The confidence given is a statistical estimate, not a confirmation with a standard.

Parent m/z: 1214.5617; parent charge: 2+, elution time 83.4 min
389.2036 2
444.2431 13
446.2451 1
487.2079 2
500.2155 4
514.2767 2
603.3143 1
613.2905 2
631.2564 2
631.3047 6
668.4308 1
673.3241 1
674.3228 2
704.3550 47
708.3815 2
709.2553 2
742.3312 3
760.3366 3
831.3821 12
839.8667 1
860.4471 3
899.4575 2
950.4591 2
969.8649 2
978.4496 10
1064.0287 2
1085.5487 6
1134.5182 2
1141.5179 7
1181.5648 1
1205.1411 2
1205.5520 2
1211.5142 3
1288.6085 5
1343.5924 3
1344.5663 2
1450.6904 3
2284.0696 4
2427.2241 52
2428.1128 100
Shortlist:
- SGPFELEAFYSDPQGVPYPEAK	probable
Modifications: none; Elemental formula: C113H158N24O36; Calculated monoisotopic mass: 2427.1271 Da; Error: -7.5 ppm; Bonds covered: 10 of 21; Protein: Heat shock protein 105 kDa (HSPH1, Q0IIM3); Position in protein: 437-458; Organism: Bos taurus; Neutral mass: 2427.109 Da; Residues whose order the peaks leave open: S1-G2, P3-L6, S11-D12, P13-Q14, G15-V16, P17-Y18, P19-K22
Annotation: 444.2431: y4, 500.2155: b5-H2O, 603.3143: a6, 613.2905: b6-H2O, 631.3047: b6, 704.3550: y6, 742.3312: b7-H2O, 760.3366: b7, 831.3821: b8, 860.4471: y8, 950.4591: a9, 978.4496: b9, 1085.5487: y10, 1141.5179: b10, 1205.5520: precursor-H2O(2+), 1343.5924: b12, 1450.6904: y13, 2284.0696: y20, 2428.1128: precursor

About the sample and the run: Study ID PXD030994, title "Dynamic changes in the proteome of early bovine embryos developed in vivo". The sample was obtained from Bos taurus. Sample details: strain: Holstein (donor dams); material: pooled embryos; setting: developed in vivo; time: 8-12 cell stage. Digestion protease: trypsin. The instrument used was timsTOF Pro.